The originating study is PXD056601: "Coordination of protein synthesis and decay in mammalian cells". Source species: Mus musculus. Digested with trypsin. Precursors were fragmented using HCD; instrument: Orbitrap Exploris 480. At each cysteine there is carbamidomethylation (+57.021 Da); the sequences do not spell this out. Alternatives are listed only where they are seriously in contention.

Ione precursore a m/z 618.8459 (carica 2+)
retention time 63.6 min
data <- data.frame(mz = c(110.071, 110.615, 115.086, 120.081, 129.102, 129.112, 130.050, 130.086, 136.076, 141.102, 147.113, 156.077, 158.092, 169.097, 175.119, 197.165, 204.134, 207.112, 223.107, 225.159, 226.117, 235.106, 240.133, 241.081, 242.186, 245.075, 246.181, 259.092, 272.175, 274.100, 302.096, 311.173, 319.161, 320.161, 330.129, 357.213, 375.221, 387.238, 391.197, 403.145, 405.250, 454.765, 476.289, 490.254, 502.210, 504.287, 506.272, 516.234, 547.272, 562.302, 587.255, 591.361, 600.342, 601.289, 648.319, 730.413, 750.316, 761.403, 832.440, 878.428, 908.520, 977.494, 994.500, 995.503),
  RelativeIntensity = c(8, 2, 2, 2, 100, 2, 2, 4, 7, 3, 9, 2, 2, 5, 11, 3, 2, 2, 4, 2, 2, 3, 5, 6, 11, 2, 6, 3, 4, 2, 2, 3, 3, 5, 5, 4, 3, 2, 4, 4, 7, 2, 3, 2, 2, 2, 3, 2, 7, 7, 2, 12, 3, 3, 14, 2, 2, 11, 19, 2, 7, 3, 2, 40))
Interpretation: LKYALTGDEVK
Match confidence: 99%
Mass error: +0.9 ppm
Explained intensity: 66%
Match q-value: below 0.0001
Measured neutral mass: 1235.677 Da
Stretches of unproven order: none
Fragment ions:
ion	m/z
y1-H2O	129.102
y1-NH3	130.086
imm. Y	136.076
y1	147.113
b2-NH3	225.159
b2	242.186
y2	246.181
int(TGD)	274.100
int(GDE)	302.096
y3-H2O	357.213
y3	375.221
b3-H2O	387.238
int(TGDE)	403.145
b3	405.250
b4	476.289
y4	490.254
y5	547.272
y10++	562.302
y6	648.319
b7-NH3	730.413
y7	761.403
y8	832.440
y9-H2O	977.494
y9	995.503